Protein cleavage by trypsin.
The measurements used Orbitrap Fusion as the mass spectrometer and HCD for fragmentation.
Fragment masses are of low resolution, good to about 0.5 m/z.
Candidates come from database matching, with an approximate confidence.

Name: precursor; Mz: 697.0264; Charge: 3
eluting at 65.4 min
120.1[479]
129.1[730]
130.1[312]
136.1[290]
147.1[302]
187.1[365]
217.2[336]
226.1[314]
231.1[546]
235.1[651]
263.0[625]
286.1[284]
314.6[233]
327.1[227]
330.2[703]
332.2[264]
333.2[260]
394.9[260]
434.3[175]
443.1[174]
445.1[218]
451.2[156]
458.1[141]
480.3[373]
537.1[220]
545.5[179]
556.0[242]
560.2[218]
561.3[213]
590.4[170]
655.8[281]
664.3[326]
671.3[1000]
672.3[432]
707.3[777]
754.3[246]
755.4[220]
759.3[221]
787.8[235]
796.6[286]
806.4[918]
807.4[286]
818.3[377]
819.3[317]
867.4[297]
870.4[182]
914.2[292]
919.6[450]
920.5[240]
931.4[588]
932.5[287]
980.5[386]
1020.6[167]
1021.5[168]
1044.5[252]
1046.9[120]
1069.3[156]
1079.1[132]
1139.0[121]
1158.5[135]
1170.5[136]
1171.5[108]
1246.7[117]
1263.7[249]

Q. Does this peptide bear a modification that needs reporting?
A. No, there is none to report.

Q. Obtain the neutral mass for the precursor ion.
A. Subtract 1.00728 from the m/z and multiply the result by 3: 2088.057 Da.

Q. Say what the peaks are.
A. 120.1 imm F, 129.1 y1-H2O, 147.1 y1, 235.1 a2, 263.0 b2, 333.2 y3, 480.3 y4, 707.3 y6, 806.4 y7, 807.4 y7 M+1, 914.2 y16++, 919.6 y8, 920.5 y8 M+1, 1020.6 y9, 1069.3 b9, 1170.5 b10, 1171.5 b10 M+1, 1246.7 y11-NH3, 1263.7 y11

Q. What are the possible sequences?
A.
#1 FDSFSNKDQTLVVQFSVK - secure

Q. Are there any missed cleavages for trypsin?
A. 1, namely after K7.